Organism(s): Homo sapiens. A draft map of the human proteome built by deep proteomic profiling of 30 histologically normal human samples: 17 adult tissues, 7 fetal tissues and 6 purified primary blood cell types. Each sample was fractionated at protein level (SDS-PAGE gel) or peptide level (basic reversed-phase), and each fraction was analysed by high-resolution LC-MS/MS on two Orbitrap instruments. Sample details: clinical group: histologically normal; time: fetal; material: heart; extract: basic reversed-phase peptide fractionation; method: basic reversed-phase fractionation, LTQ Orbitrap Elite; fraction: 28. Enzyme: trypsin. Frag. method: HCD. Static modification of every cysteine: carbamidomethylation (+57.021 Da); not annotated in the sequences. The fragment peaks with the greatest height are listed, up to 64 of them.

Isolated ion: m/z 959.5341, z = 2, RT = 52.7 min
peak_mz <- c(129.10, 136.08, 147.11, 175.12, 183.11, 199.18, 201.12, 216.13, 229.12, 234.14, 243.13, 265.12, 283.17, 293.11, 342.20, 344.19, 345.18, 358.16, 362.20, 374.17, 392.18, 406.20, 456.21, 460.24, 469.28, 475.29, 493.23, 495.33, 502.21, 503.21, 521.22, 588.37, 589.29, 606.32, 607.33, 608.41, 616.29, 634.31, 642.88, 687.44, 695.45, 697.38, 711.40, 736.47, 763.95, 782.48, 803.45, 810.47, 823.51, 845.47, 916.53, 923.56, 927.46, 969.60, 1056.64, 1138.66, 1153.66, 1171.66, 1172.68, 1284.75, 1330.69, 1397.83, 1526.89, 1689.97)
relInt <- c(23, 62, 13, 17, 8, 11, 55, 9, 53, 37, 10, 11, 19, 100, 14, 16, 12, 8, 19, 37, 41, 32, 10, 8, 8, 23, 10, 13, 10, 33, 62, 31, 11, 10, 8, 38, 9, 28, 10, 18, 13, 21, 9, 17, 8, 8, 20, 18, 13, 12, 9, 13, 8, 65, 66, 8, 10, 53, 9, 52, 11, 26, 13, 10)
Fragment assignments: 147.11: y1 +K; 234.14: y2 +S; 362.20: y3 +Q; 475.29: y4 +L; 588.37: y5 +L; 687.44: y6 +V; 969.60: y9 +PGK; 1056.64: y10 +S; 1171.66: y11 +D; 1284.75: y12 +L; 642.88: y12^2+; 1397.83: y13 +L; 763.95: y14^2+ +E; 845.47: y15^2+ +Y; 229.12: b2 +EV; 392.18: b3 +Y; 521.22: b4 +E; 634.31: b5 +L; 1330.69: b12; 129.10: y1-18; 216.13: y2-18; 344.19: y3-18; 345.18: y3-17; 374.17: b3-18; 503.21: b4-18; 616.29: b5-18; 201.12: a2; 493.23: a4; 243.13: internal EL; 265.12: internal YE-28; 283.17: internal PGK; 293.11: internal YE; 342.20: internal LLD; 406.20: internal YEL; 495.33: internal PGKVL; 608.41: internal PGKVLL; 136.08: immonium Y
Leading candidate: EVYELLDSPGKVLLQSK
Confidence in the match: 0.99
Alternative assignments: none in contention
Chemical formula: C87H144N20O28; Calculated monoisotopic mass: 1917.0459 Da; Matched intensity: 79%; Backbone bonds with an ion: 13 of 16; Neutral mass: 1917.054 Da; Order not shown by the fragments: E1-V2, P9-K11